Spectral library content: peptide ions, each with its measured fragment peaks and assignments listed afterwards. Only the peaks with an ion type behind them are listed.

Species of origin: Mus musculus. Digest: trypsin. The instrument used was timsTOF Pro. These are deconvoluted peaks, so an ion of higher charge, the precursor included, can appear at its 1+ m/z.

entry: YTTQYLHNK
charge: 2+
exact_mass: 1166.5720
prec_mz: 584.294
mz_values: [1167.583, 903.465, 674.358, 802.420, 1004.520, 511.297, 907.438, 398.211, 502.237, 443.228]
intensity_values: [100, 15, 7, 4, 4, 3, 2, 2, 1, 1]
annotation: ["p", "y_7", "y_5", "y_6", "y_8", "y_4", "b_7", "y_3", "b_8-H2O++", "y_7-H2O++"]
P(correct): 99%